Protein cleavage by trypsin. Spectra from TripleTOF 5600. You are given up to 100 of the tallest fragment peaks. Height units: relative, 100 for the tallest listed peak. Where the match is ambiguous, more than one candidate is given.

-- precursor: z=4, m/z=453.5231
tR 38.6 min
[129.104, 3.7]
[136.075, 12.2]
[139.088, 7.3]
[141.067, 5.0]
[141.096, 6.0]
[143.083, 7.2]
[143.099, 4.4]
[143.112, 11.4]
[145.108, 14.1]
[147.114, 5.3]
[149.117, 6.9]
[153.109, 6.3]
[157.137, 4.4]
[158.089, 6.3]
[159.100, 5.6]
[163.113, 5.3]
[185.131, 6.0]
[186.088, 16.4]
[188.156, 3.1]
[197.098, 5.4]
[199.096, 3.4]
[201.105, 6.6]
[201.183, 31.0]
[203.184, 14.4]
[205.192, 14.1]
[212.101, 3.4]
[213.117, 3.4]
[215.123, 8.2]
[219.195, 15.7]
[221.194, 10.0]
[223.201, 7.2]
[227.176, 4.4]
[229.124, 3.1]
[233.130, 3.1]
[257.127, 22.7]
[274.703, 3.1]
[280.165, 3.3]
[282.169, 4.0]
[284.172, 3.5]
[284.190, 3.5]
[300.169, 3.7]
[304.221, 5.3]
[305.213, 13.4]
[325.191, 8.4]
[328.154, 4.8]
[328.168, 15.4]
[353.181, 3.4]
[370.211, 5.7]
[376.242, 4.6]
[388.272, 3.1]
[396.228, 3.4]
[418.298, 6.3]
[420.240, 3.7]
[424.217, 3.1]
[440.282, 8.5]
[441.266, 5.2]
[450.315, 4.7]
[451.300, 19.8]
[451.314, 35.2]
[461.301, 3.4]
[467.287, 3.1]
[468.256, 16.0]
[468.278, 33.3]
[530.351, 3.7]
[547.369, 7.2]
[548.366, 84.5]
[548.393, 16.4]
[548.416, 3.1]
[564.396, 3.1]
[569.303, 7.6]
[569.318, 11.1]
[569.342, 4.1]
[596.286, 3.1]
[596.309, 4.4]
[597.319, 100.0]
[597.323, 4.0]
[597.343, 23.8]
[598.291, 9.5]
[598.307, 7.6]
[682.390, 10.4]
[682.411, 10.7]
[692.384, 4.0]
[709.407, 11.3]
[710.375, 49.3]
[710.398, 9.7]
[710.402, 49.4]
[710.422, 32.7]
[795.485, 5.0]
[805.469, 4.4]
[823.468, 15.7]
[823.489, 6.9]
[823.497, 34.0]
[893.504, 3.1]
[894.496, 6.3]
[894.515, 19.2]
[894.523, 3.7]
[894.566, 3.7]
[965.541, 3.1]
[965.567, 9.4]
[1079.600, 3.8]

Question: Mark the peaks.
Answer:
* 451.314 = y1
* 548.366 = y2
* 468.278 = b1
* 597.319 = b2
* 710.402 = b3
* 823.489 = b4
* 894.523 = b5
* 965.567 = b6
* 1079.600 = b7
* 692.384 = b3-H2O
* 805.469 = b4-H2O
* 440.282 = a1
* 569.318 = a2
* 682.411 = a3
* 257.127 = int(AAN)
* 370.211 = int(LAAN)
* 136.075 = imm(Y)
* 305.213 = cleaved tag

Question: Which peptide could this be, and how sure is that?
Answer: [iTRAQ8plex]-YEILAANAIPK[iTRAQ8plex]
Est. probability: 99%

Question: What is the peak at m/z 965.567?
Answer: The annotation at m/z 965.567 is b6, which stands for the first 6 residues (YEILAA), charge 1+.

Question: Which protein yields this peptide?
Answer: Myosin heavy chain 11 (MYH11, A0ABI7XLU1), residues 735 to 745.